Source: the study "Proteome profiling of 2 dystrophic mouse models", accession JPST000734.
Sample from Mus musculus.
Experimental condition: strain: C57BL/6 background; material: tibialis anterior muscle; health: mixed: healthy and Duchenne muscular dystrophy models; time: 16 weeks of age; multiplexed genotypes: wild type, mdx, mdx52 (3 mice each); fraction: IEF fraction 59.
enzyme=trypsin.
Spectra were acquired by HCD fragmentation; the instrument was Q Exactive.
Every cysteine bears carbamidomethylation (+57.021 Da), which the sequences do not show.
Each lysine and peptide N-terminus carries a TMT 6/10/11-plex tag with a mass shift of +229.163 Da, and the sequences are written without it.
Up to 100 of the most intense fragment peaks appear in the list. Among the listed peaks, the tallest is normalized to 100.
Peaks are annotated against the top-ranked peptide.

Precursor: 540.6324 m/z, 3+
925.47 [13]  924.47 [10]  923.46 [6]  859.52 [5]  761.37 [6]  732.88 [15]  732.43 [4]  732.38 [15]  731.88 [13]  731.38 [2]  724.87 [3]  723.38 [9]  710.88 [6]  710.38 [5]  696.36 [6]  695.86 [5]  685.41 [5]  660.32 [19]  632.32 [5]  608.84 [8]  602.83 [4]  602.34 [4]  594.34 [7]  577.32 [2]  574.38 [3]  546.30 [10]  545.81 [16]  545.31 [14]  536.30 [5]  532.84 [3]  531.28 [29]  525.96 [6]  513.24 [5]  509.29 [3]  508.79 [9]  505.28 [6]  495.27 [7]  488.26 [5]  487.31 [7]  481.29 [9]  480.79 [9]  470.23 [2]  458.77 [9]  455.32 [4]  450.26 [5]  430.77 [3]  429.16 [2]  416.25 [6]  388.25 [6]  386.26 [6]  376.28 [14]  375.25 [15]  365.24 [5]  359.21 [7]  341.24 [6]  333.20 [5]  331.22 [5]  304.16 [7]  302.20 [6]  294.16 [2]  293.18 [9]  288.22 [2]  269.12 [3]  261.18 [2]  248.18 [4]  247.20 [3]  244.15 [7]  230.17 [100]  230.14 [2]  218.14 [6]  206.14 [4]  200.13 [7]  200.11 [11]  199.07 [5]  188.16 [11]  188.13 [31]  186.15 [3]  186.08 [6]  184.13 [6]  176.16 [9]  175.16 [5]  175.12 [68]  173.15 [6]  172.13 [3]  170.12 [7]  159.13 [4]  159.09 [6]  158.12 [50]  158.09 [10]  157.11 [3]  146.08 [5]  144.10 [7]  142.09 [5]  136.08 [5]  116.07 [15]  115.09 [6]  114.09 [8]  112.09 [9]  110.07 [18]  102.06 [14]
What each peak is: {"175.12": "y1", "304.16": "y2", "859.52": "y5", "480.79": "y6^2", "545.31": "y7^2", "416.25": "b1", "531.28": "b2", "660.32": "b3", "761.37": "b4", "157.11": "y1-H2O", "158.09": "y1-NH3", "536.30": "y7-H2O^2", "388.25": "a1", "632.32": "a3", "685.41": "internal ETPK", "102.06": "E immonium", "112.09": "R-NH3 immonium", "159.09": "W immonium", "230.17": "cleaved tag", "481.29": "y6^2 iso1", "545.81": "y7^2 iso1"}
Top hit: WDETPKTER (99%)
Precursor error: +2.0 ppm; Share of listed intensity explained: 38%; Backbone bonds with an ion: 6 of 8; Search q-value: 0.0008; Precursor neutral mass: 1618.875 Da